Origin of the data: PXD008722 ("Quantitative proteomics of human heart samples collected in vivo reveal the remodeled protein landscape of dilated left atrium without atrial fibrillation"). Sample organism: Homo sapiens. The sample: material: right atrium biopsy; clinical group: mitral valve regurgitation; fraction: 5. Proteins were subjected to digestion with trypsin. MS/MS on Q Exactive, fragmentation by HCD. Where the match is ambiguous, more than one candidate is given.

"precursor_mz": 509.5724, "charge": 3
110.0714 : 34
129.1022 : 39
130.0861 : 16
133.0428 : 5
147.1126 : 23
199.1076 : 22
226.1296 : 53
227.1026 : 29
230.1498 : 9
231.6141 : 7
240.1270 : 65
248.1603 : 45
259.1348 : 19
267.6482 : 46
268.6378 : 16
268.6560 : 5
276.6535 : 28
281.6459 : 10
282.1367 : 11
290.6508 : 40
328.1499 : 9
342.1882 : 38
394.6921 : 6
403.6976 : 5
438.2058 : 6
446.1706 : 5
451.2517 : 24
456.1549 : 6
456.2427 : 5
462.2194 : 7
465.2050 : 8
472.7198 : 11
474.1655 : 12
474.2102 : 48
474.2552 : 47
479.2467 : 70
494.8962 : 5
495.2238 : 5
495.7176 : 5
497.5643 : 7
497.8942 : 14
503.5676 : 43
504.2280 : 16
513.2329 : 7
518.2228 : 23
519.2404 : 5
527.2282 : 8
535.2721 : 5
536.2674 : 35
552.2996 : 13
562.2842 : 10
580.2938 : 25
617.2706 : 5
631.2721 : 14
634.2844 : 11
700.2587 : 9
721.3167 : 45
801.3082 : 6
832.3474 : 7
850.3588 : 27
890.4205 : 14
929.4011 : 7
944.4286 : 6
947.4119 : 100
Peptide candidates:
* RANHTPESC[Carbamidomethyl]PETK (high, 99%)
Elemental formula: C61H99N21O23S
Calculated mass: 1525.6943 Da
Mass error: +0.7 ppm
Bond coverage: 9 of 12
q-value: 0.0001
Protein: Titin (TTN, Q8WZ42)
Position in protein: 18088-18100
Organism: Homo sapiens
Residues whose order the peaks leave open: R1-N3, P10-E11
Fragment assignments: 110.0714 imm. H, 129.1022 y1-H2O, 130.0861 y1-NH3, 133.0428 imm. C(cam), 147.1126 y1, 199.1076 internal-TP, 227.1026 internal-PE, 230.1498 y2-H2O, 231.6141 b4-NH3^2, 240.1270 b4^2, 248.1603 y2, 281.6459 b5-H2O^2, 282.1367 b5-NH3^2, 290.6508 b5^2, 328.1499 internal-TPE, 342.1882 b3, 394.6921 b7-H2O^2, 403.6976 b7^2, 438.2058 b8-H2O^2, 451.2517 a4, 456.2427 y4-H2O, 462.2194 b4-NH3, 465.2050 y8-H2O^2, 474.1655 internal-PESC[Carbamidomethyl], 474.2102 y8^2, 474.2552 y4, 479.2467 b4, 503.5676 precursor-H2O^3, 518.2228 b9-H2O^2, 527.2282 b9^2, 552.2996 a5, 562.2842 b5-H2O, 580.2938 b5, 631.2721 b11-H2O^2, 634.2844 y5, 700.2587 internal-PESC[Carbamidomethyl]PE, 721.3167 y6, 832.3474 y7-H2O, 850.3588 y7, 929.4011 y8-H2O, 947.4119 y8